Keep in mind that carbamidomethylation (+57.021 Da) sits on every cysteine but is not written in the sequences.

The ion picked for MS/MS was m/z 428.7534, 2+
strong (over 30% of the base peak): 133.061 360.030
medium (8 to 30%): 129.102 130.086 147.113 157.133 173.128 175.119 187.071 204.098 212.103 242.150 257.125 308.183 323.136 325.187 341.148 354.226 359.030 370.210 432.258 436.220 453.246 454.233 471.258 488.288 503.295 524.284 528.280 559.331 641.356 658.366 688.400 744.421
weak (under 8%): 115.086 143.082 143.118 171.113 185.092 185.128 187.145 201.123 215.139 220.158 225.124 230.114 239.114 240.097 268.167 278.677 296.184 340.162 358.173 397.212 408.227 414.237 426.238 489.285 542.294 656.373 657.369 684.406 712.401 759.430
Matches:
  IGQALAAGR (confidence 0.90)
Error: -0.5 ppm
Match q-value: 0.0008
Species: Mycobacterium tuberculosis
Measured neutral mass: 855.492 Da
Order not shown by the fragments: I1-G2, Q3-A4, L5-G8
Peak annotations: y1 175.119, b2 171.113, b4 370.210, a2 143.118

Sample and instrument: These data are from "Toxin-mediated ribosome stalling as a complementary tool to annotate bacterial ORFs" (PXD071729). Derived from Mycobacterium tuberculosis H37Rv. Cleavage enzyme: trypsin. Recorded on Orbitrap Eclipse.